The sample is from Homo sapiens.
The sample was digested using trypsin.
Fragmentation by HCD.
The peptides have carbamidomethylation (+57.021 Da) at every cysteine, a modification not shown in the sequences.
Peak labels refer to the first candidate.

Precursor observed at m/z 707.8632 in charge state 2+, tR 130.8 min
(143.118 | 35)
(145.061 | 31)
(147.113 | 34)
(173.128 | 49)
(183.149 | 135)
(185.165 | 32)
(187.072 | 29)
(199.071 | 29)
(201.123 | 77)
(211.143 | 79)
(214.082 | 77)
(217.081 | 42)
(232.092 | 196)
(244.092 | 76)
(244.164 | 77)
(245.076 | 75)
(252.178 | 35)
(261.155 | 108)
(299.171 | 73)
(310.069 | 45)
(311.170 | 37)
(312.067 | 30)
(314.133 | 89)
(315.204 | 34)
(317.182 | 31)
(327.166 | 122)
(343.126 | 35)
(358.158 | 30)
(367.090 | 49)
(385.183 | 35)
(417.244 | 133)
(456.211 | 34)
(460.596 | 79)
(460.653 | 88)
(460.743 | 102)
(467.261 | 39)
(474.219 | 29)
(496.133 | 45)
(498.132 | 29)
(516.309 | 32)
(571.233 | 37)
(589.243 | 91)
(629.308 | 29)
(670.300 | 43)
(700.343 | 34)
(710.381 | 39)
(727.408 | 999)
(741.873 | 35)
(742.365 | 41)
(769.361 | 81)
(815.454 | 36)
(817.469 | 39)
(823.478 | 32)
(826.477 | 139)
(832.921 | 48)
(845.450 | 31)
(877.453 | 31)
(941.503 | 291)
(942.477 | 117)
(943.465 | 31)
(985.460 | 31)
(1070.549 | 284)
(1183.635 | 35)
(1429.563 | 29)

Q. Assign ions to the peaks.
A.
m/z 727.408: y7+
m/z 941.503: y9+
m/z 1070.549: y10+
m/z 232.092: b3+
m/z 826.477: y8+
m/z 417.244: y4+
m/z 327.166: b4-H2O+
m/z 261.155: y2+
m/z 589.243: b6+
m/z 201.123: internal-SL
m/z 214.082: b3-H2O+
m/z 245.076: internal-EN(+0.98)
m/z 173.128: internal-SL-CO
m/z 670.300: b7-H2O+
m/z 217.081: internal-EN(+0.98)-CO
m/z 467.261: internal-PNVGV
m/z 710.381: y7-NH3+
m/z 311.170: internal-VPN
m/z 571.233: b6-H2O+
m/z 1183.635: y11+
m/z 147.113: y1+
m/z 456.211: b5-H2O+
m/z 516.309: y5+
m/z 145.061: b2+
m/z 358.158: internal-LEN(+0.98)
m/z 474.219: b5+

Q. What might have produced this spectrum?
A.
1) SGSLEN(+0.98)VPNVGVNK 99%

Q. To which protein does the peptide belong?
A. Biliverdin reductase A (BLVRA, P53004), residues 235 to 248.